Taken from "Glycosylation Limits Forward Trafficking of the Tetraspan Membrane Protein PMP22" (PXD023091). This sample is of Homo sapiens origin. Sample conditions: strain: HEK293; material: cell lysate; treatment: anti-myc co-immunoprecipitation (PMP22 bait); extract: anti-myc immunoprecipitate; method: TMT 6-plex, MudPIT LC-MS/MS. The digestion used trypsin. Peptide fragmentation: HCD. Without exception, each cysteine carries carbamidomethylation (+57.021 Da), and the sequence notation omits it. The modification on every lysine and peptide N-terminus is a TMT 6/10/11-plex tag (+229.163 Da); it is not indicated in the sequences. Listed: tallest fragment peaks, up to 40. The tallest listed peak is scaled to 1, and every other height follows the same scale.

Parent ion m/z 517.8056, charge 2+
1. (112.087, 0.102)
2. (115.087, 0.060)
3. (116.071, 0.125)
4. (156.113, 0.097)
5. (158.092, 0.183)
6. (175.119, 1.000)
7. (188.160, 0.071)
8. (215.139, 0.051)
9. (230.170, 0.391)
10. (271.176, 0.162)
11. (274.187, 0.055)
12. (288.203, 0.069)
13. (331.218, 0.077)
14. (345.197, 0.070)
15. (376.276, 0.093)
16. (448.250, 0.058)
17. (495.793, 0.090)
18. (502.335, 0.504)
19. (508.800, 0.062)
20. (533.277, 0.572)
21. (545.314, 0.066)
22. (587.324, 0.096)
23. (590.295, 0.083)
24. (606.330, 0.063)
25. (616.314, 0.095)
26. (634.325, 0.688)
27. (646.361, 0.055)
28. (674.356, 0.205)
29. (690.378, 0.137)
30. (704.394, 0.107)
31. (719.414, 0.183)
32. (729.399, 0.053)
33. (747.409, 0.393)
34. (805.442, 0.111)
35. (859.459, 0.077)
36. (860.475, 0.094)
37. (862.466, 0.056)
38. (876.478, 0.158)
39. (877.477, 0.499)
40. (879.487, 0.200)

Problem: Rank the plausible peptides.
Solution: {"TSDTIIR": "strong", "TSDTLLR": "very weak"}
Leucine and isoleucine cannot be told apart here.

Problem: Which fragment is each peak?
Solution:
y1+	175.119
b4+	634.325
b3+	533.277
y4+	502.335
b5+	747.409
whole tag	230.170
y1-NH3+	158.092
a5+	719.414
y2-NH3+	271.176
y6+	704.394
imm R-NH3	112.087
b4-H2O+	616.314
b1+	331.218
y2+	288.203
a4+	606.330
precursor-H2O++	508.800
b5-H2O+	729.399
int(TI)	215.139

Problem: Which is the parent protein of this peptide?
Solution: Protein YIPF3 (YIPF3, Q9GZM5), residues 173 to 179; the same sequence is also encoded elsewhere (other genes: 1).

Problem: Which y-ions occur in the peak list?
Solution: y1, y2, y4 and y6.

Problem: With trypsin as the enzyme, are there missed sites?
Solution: None present.

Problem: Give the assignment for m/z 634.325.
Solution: At m/z 634.325 the ion is b4+, which denotes the first 4 residues (TSDT), charge 1+.